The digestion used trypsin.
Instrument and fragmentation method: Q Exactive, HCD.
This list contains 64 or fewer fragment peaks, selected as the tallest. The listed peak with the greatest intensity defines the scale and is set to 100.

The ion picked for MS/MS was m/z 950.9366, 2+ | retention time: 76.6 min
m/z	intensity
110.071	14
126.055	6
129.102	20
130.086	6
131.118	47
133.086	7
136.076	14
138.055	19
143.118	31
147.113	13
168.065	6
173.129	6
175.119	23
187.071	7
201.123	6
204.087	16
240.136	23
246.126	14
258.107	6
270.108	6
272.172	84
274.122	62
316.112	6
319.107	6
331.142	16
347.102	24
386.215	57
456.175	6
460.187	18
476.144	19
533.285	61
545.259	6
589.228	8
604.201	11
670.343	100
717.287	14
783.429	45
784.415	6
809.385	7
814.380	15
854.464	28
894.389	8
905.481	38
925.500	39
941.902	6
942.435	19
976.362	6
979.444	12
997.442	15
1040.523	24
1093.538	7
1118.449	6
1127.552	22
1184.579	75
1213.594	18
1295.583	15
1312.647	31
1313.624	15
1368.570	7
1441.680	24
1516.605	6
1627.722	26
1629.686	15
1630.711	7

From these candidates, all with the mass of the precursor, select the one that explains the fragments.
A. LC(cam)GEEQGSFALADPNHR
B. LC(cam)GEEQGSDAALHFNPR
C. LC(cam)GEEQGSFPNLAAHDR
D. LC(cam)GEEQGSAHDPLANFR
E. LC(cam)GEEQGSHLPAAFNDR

Answer: B (LC(cam)GEEQGSDAALHFNPR). Series b and y, matched ions: 14 for A, 25 for B, 14 for C, 14 for D and 14 for E.

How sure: 99%
Interpreted peaks:
110.071: imm(H)
175.119: y1
187.071: int GE
246.126: a2
258.107: int EQ
272.172: y2
274.122: b2
316.112: int GEE
331.142: b3
347.102: int C(cam)GE
386.215: y3
460.187: b4
476.144: int C(cam)GEE
533.285: y4
589.228: b5
670.343: y5
717.287: b6
783.429: y6
814.380: y15++
854.464: y7
894.389: y16++
925.500: y8
942.435: precursor-NH3++
976.362: b9
1040.523: y9
1118.449: b11
1127.552: y10
1184.579: y11
1312.647: y12
1368.570: b13
1441.680: y13
1627.722: y15
1629.686: b15